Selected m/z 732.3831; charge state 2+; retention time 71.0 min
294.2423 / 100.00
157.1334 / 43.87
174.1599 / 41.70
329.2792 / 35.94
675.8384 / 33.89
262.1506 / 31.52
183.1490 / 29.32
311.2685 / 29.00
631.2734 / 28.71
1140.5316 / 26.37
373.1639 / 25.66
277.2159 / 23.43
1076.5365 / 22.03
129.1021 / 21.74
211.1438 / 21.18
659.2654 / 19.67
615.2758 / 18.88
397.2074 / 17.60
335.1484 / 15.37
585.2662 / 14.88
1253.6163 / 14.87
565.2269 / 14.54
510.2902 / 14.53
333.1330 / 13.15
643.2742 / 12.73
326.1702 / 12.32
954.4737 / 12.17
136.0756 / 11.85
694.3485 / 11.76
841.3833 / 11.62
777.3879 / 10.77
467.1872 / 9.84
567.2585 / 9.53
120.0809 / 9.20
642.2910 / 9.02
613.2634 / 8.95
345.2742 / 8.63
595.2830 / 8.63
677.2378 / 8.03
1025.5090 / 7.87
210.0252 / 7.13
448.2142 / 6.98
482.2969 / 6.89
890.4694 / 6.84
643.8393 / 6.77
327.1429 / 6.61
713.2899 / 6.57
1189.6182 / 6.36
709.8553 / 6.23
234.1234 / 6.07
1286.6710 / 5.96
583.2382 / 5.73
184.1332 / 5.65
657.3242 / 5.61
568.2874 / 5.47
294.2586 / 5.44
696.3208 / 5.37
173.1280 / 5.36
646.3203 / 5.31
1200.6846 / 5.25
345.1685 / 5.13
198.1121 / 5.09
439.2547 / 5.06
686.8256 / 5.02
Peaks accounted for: y(2) +SR at 262.1506 | y(4) +AD at 448.2142 | y(5) +F at 595.2830 | y(6) +V at 694.3485 | y(7) +M[+15.9949] at 841.3833 | y(8) +I at 954.4737 | y(9) +A at 1025.5090 | y(10) +D at 1140.5316 | y(11) +I at 1253.6163 | y(12)++ +P at 675.8384 | b(2) +IP at 211.1438 | b(4) +ID at 439.2547 | b(5) +A at 510.2902 | y(7)-CH4SO at 777.3879 | y(8)-CH4SO at 890.4694 | y(10)-CH4SO at 1076.5365 | y(11)-CH4SO at 1189.6182 | y(12)-CH4SO at 1286.6710 | y(12)-CH4SO++ at 643.8393 | a(2) at 183.1490 | a(5) at 482.2969 | internal-PID at 326.1702 | internal-PIDA at 397.2074 | internal-PIDAIM[+15.9949] at 657.3242 | F immonium at 120.0809
Best match: IPIDAIM[+15.9949]VFADSR
Estimated confidence: secure
Modifications: oxidation on M7; Mass error: +1.8 ppm; Intensity explained: 36%; Cleavages seen: 10 of 12; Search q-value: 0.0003; Species: Candida albicans

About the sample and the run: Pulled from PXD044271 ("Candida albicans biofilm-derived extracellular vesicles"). The sample originates from Candida albicans. Proteomic identification of proteins carried by extracellular vesicles isolated from 48-h biofilms of Candida albicans, used to study the vesicles' roles in caspofungin tolerance, biofilm detachment and proteolytic activity. The deposited run covers vesicles from strain SC5314. Protein digestion was performed with trypsin. The instrument in this experiment was Q Exactive HF.